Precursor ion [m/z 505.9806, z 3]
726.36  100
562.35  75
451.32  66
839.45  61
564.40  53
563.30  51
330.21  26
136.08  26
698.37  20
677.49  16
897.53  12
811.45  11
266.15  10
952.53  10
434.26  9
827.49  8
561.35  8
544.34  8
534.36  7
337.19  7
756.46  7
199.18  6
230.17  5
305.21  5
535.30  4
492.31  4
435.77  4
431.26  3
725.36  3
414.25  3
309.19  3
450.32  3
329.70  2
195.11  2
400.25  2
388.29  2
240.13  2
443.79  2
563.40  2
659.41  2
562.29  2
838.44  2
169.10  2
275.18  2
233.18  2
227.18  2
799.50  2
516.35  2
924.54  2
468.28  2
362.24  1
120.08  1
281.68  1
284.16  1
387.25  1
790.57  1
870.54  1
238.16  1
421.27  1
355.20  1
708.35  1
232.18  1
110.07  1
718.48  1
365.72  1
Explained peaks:
451.32  y1
564.40  y2
677.49  y3
790.57  y4
434.26  b1
563.30  b2
726.36  b3
839.45  b4
952.53  b5
708.35  b3-H2O
535.30  a2
698.37  a3
811.45  a4
924.54  a5
199.18  int. LL-CO
227.18  int. LL
136.08  imm Y
305.21  tag ion
Shortlist:
1. (+304.21)-EEYLLLK(+304.21) (high)
Theoretical neutral mass: 1514.9205 Da | Bonds covered: 6 of 6 | Species: Rattus norvegicus

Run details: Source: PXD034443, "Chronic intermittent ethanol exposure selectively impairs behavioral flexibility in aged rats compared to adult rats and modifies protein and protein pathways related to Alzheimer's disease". The sample material stems from Rattus norvegicus. Sample details: material: hippocampus; time: young adult (8 weeks old at start); tmt mix: ethanol gavage and water gavage rats; fraction: 3. Proteins were digested with trypsin. Acquired on Q Exactive HF.